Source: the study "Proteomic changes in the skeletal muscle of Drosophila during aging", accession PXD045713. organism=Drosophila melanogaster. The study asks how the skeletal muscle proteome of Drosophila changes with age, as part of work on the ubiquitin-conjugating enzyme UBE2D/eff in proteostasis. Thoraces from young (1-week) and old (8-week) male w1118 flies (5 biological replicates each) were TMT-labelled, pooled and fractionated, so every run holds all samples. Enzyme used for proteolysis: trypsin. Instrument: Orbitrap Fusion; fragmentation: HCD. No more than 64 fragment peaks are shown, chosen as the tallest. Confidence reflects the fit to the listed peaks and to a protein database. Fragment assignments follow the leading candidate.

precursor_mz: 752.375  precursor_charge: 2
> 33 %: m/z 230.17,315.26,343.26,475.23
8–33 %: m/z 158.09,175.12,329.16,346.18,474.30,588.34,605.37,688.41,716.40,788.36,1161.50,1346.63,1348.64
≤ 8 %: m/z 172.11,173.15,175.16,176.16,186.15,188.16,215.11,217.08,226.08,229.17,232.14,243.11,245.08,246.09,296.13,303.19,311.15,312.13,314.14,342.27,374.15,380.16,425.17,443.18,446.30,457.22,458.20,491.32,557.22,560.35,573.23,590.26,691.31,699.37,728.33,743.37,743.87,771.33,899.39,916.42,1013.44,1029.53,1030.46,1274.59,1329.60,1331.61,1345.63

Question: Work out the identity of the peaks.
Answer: 175.12 y1+ | 232.14 y2+ | 346.18 y3+ | 475.23 y4+ | 590.26 y5+ | 691.31 y6+ | 788.36 y7+ | 916.42 y8+ | 1030.46 y9+ | 1161.50 y10+ | 343.26 b1+ | 474.30 b2+ | 588.34 b3+ | 716.40 b4+ | 1029.53 b7+ | 158.09 y1-NH3+ | 215.11 y2-NH3+ | 329.16 y3-NH3+ | 457.22 y4-H2O+ | 458.20 y4-NH3+ | 573.23 y5-NH3+ | 771.33 y7-NH3+ | 899.39 y8-NH3+ | 1013.44 y9-NH3+ | 699.37 b4-NH3+ | 315.26 a1+ | 446.30 a2+ | 560.35 a3+ | 688.41 a4+ | 743.37 prec-H2O++ | 743.87 prec-NH3++ | 217.08 int. TD | 243.11 int. NQ | 245.08 int. DE | 246.09 int. MN | 296.13 int. PTD-H2O | 314.14 int. PTD | 374.15 int. MNQ | 443.18 int. PTDE | 557.22 int. PTDEN | 230.17 intact tag

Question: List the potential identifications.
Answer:
#1 (tmt)-IMNQPTDENGR (confident)

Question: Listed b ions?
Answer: b1, b2, b3, b4 and b7.

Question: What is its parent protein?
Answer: RH64870p (Ucp4A, Q9VX14), residues 273 to 283.

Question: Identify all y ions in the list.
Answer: y1, y2, y3, y4, y5, y6, y7, y8, y9 and y10.

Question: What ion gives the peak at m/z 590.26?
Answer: m/z 590.26 corresponds to y5+, i.e. the last 5 residues (DENGR), charge 1+.